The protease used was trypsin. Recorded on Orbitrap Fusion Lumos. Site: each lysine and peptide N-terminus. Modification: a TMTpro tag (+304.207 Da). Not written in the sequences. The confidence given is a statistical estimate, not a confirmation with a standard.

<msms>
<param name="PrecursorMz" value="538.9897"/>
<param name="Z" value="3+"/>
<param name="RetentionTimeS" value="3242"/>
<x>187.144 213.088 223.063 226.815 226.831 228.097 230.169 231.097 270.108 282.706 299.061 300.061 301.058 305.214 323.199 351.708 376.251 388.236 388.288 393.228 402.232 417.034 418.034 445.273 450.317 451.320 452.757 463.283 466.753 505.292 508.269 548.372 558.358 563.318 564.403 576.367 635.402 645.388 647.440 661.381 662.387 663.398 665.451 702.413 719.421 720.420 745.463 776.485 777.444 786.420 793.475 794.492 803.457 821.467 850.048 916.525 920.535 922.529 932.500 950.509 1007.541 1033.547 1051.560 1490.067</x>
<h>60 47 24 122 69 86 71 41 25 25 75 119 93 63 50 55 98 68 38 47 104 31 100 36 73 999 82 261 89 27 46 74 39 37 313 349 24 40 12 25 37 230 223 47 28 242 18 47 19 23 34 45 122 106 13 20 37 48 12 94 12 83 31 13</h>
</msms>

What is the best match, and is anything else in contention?
1. ASLSGTQ[Deamidated]TIK (prob. 99%)

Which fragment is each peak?
213.088 TQ[Deamidated]-H2O internal, 231.097 TQ[Deamidated] internal, 282.706 y2++, 305.214 intact tag, 376.251 b1+, 445.273 b2-H2O+, 451.320 y1+, 463.283 b2+, 548.372 a3+, 558.358 b3-H2O+, 564.403 y2+, 576.367 b3+, 635.402 a4+, 645.388 b4-H2O+, 647.440 y3-H2O+, 663.398 b4+, 665.451 y3+, 702.413 b5-H2O+, 720.420 b5+, 776.485 y4-H2O+, 793.475 a6+, 794.492 y4+, 803.457 b6-H2O+, 821.467 b6+, 932.500 b7-H2O+, 950.509 b7+, 1033.547 b8-H2O+, 1051.560 b8+

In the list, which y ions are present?
y1, y2, y3 and y4.

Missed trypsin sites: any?
The peptide contains none.